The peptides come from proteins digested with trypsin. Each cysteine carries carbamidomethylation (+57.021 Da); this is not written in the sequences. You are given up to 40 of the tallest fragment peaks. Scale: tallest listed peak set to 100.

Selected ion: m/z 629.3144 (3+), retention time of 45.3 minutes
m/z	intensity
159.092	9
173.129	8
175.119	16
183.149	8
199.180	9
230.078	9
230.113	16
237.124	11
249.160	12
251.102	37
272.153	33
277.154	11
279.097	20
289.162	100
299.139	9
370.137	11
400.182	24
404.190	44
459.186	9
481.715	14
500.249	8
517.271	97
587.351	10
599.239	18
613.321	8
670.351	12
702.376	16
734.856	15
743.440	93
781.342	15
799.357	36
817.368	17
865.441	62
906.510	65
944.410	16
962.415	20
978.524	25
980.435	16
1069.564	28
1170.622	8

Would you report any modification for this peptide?
No reportable modification.

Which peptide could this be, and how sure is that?
TQNDGTVTYYLILDNR
Est. probability: 0.99

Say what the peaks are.
175.119,y1
230.078,ND internal
230.113,b2
249.160,YL-CO internal
277.154,YL internal
289.162,y2
404.190,y3
459.186,b4
500.249,y4-NH3
517.271,y4
599.239,b6-H2O
613.321,y5-NH3
743.440,y6
799.357,b8-H2O
817.368,b8
906.510,y7
962.415,b9-H2O
980.435,b9
1069.564,y8
1170.622,y9